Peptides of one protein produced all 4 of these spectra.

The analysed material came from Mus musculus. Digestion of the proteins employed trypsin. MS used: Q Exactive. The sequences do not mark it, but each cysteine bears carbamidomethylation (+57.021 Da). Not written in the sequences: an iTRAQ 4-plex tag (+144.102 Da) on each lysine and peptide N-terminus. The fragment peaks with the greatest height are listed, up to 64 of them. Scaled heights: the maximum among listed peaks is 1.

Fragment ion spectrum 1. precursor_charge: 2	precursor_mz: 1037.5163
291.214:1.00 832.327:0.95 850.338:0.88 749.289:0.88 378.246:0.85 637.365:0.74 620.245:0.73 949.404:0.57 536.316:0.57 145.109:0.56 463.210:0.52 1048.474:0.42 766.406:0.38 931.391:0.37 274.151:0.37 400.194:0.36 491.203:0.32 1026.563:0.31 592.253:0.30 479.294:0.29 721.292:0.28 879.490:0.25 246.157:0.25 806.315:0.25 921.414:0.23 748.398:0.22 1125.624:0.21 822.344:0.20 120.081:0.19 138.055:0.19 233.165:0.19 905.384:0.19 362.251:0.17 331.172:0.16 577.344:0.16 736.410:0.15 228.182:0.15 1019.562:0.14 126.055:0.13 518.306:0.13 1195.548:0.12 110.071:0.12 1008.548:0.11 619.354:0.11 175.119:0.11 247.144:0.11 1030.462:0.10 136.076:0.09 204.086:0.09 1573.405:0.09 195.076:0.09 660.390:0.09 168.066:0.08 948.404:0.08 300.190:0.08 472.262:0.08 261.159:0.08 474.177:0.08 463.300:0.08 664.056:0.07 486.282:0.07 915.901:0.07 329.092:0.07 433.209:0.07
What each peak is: y1 +K = 291.21 | y2 +S = 378.25 | y3 +T = 479.29 | y4 +G = 536.32 | y5 +T = 637.37 | y6 +E = 766.41 | y7 +I = 879.49 | y8 +F = 1026.56 | y9 +V = 1125.62 | b1 +E = 274.15 | b2 +G = 331.17 | b3 +C = 491.20 | b4 +E = 620.25 | b5 +E = 749.29 | b6 +T = 850.34 | b7 +V = 949.40 | b8 +V = 1048.47 | b9 +F = 1195.55 | y4-H2O = 518.31 | y5-H2O = 619.35 | y6-H2O = 748.40 | y8-H2O = 1008.55 | b6-H2O = 832.33 | b7-H2O = 931.39 | b8-H2O = 1030.46 | a1 = 246.16 | a3 = 463.21 | a4 = 592.25 | a5 = 721.29 | a6 = 822.34 | a7 = 921.41 | internal FI-CO = 233.17 | internal VF = 247.14 | internal FI = 261.16 | internal TVV = 300.19 | imm F = 120.08 | whole tag = 145.11
Best candidate: EGCEETVVFIETGTSK [high, 99%]

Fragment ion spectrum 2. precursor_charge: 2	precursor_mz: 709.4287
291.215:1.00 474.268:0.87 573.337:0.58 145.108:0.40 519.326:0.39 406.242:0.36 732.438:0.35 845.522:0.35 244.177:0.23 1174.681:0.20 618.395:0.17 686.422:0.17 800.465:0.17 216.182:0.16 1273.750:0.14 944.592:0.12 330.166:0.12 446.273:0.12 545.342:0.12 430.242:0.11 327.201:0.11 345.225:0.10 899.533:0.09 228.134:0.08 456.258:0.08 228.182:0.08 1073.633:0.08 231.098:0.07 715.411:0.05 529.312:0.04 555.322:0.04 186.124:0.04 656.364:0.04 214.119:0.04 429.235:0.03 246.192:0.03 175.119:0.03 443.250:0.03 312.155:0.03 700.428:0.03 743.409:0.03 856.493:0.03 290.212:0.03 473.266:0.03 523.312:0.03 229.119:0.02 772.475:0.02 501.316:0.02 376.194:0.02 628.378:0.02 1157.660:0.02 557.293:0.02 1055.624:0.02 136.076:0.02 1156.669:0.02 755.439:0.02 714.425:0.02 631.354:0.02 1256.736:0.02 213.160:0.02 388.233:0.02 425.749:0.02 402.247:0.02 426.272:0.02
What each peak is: y1 +K = 291.22 | y2 +D = 406.24 | y3 +L = 519.33 | y4 +V = 618.40 | y5 +N = 732.44 | y6 +I = 845.52 | y7 +V = 944.59 | y8 +E = 1073.63 | y9 +T = 1174.68 | b1 +V = 244.18 | b2 +T = 345.23 | b3 +E = 474.27 | b4 +V = 573.34 | b5 +I = 686.42 | b6 +N = 800.47 | b7 +V = 899.53 | y2-H2O = 388.23 | y3-H2O = 501.32 | y5-H2O = 714.43 | y5-NH3 = 715.41 | y8-H2O = 1055.62 | y9-H2O = 1156.67 | y9-NH3 = 1157.66 | b3-H2O = 456.26 | b4-H2O = 555.32 | a1 = 216.18 | a3 = 446.27 | a4 = 545.34 | p-H2O++ = 700.43 | internal NV-CO = 186.12 | internal VI = 213.16 | internal NV = 214.12 | internal IN = 228.13 | internal EV = 229.12 | internal TE = 231.10 | internal TEV-H2O = 312.16 | internal VIN = 327.20 | internal TEV = 330.17 | internal VINV = 426.27 | internal TEVI = 443.25 | whole tag = 145.11
Best candidate: VTEVINVLDK [high, 99%]

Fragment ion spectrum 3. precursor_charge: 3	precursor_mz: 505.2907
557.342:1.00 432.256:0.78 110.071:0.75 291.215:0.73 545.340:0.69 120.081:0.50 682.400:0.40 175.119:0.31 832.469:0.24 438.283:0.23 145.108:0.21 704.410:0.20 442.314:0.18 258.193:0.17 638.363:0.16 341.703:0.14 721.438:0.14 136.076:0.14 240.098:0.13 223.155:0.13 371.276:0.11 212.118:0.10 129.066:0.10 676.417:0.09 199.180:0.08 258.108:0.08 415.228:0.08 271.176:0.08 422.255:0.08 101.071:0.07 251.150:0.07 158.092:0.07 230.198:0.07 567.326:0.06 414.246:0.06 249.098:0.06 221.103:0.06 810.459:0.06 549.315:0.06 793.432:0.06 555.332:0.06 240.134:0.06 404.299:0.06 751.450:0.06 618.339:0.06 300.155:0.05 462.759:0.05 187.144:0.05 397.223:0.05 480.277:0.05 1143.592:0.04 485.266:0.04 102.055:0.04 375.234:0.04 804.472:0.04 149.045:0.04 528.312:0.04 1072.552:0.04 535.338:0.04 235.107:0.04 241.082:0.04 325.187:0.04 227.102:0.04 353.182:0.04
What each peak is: y1 +R = 175.12 | y3 +SI = 375.23 | y4 +G = 432.26 | y5 +I = 545.34 | y6 +H = 682.40 | y6++ = 341.70 | y7 +Q = 810.46 | y9 +DF = 1072.55 | y10 +A = 1143.59 | b1 +L = 258.19 | b2 +L = 371.28 | b3 +A = 442.31 | b4 +D = 557.34 | b5 +F = 704.41 | b6 +Q = 832.47 | b7++ +H = 485.27 | y1-NH3 = 158.09 | y2-NH3 = 271.18 | y4-H2O = 414.25 | y4-NH3 = 415.23 | y5-NH3 = 528.31 | y7-NH3 = 793.43 | y7-NH3++ = 397.22 | a1 = 230.20 | a5 = 676.42 | a6 = 804.47 | internal HI-CO = 223.16 | internal HI = 251.15 | internal LAD = 300.16 | imm Q = 101.07 | imm H = 110.07 | imm F = 120.08 | whole tag = 145.11
Best candidate: LLADFQHIGSIR [high, 99%]

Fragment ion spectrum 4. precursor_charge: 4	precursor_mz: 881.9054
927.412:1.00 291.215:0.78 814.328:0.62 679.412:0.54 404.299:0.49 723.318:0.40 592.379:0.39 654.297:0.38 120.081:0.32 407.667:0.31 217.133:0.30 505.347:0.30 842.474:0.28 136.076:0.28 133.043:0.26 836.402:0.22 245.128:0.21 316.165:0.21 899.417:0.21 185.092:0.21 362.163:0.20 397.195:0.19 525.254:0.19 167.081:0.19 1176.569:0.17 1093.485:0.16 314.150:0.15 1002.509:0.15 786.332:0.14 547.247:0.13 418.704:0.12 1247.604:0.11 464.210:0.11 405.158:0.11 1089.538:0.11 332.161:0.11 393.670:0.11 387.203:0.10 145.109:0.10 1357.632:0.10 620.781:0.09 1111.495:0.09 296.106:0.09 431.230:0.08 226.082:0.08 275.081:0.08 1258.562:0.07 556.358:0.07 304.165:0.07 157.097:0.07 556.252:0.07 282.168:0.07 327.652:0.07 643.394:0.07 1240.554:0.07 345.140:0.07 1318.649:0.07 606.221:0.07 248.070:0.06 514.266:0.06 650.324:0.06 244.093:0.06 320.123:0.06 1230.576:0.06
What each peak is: y1 +K = 291.22 | y2 +L = 404.30 | y3 +T = 505.35 | y4 +S = 592.38 | y5 +S = 679.41 | y6 +Y = 842.47 | y7 +C = 1002.51 | y8 +S = 1089.54 | y9 +S = 1176.57 | y10 +A = 1247.60 | y11 +A = 1318.65 | b1 +H = 282.17 | b2 +D = 397.20 | b3 +Q = 525.25 | b4 +E = 654.30 | b4++ = 327.65 | b5 +C = 814.33 | b5++ = 407.67 | b6 +L = 927.41 | b6++ = 464.21 | b8 +PS = 1111.50 | b8++ = 556.25 | b9 +F = 1258.56 | b10 +V = 1357.63 | y10-NH3 = 1230.58 | b8-H2O = 1093.49 | b8-H2O++ = 547.25 | b9-H2O = 1240.55 | b9-H2O++ = 620.78 | a5 = 786.33 | a6 = 899.42 | internal PS-CO = 157.10 | internal PS-H2O = 167.08 | internal PS = 185.09 | internal PF-CO = 217.13 | internal DQ = 244.09 | internal PF = 245.13 | internal SC = 248.07 | internal NC = 275.08 | internal PSF-H2O = 314.15 | internal PFA = 316.17 | internal PSF = 332.16 | internal TEN = 345.14 | internal PFAA = 387.20 | internal CPF = 405.16 | internal PSFV = 431.23 | imm F = 120.08 | imm C(cam) = 133.04 | imm Y = 136.08 | whole tag = 145.11
Best candidate: HDQECLPSFVTTENCPFAASSCYSSTLK [high, 99%]

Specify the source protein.
Ly6/PLAUR domain-containing protein 4 (Lypd4, Q8BVP6).

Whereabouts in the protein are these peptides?
EGCEETVVFIETGTSK (59-74), HDQECLPSFVTTENCPFAASSCYSSTLK (149-176), LLADFQHIGSIR (198-209), VTEVINVLDK (210-219).

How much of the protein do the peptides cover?
The coverage comes to 66 of 246 residues, or 27%.